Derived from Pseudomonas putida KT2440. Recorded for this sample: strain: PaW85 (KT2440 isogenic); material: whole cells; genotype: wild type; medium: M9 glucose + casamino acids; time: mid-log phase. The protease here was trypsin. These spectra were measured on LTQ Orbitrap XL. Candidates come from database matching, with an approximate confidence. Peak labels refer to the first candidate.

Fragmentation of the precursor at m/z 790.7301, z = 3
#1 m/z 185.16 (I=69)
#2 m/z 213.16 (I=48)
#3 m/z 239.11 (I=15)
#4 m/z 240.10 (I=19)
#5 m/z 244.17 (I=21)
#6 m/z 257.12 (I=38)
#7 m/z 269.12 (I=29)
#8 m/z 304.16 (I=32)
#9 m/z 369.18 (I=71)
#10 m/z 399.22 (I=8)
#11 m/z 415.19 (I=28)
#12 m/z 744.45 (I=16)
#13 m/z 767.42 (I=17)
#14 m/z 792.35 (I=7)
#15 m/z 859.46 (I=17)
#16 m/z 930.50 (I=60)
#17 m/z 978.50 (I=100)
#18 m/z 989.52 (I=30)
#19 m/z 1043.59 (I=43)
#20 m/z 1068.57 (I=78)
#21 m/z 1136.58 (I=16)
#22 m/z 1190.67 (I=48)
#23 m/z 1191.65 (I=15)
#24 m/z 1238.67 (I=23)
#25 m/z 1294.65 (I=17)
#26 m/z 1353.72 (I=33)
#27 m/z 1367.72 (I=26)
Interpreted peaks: 257.12: int(QQ), 269.12: b3-H2O, 369.18: int(PGVD), 415.19: b4, 744.45: y6, 859.46: y7, 930.50: y8, 978.50: y17^2, 1043.59: y9, 1190.67: y10, 1353.72: y11
Candidate: ASQQPGVDSFYFLADYHALIK
Confidence: highly likely, 90%
Mods: none
Elemental formula: C111H160N26O32
Calculated mass: 2369.1692 Da
Error: -0.3 ppm
Intensity explained: 52%
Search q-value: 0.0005
Protein: Tryptophan--tRNA ligase (trpS, Q88NA1)
Probable second peptide in the scan: LVEGISTLAAAFYPK/2 at m/z 790.44, with 213.16: b2, 244.17: y2, 399.22: b4, 1068.57: y10, 1238.67: y12, 1367.72: y13